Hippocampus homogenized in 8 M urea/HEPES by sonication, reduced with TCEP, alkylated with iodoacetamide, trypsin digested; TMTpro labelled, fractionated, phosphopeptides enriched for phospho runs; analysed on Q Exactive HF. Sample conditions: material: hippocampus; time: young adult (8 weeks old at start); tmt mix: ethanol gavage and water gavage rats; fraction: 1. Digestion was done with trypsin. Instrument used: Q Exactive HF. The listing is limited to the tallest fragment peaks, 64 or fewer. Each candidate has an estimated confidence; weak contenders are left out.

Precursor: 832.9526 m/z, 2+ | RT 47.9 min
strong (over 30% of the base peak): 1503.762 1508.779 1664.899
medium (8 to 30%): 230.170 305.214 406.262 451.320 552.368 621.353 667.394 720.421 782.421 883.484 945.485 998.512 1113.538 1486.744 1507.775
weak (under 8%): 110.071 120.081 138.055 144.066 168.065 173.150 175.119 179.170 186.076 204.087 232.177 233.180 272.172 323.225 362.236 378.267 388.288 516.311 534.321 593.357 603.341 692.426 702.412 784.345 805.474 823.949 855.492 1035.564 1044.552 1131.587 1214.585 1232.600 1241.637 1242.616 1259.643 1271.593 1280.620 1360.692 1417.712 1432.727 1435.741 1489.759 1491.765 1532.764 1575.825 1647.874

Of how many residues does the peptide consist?
9 residues.

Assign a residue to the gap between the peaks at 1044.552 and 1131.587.
Taking the difference yields 87.035, in agreement with serine (S), residue mass 87.032.

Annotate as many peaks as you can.
y1 at 451.320; y2 at 552.368; y3 at 667.394; y4 at 782.421; y5 at 945.485; y6 at 1044.552; y7 at 1131.587; y8 at 1259.643; b1 at 406.262; b2 at 534.321; b3 at 621.353; b4 at 720.421; b5 at 883.484; b6 at 998.512; b7 at 1113.538; b8 at 1214.585; y8-H2O at 1241.637; y8-NH3 at 1242.616; b2-H2O at 516.311; b3-H2O at 603.341; b4-H2O at 702.412; a1 at 378.267; a3 at 593.357; a4 at 692.426; a5 at 855.492; precursor-H2O^2 at 823.949; precursor at 1664.899; tag ion at 305.214

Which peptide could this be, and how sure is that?
[TMTpro]-TQSVYDDTK[TMTpro] (0.99)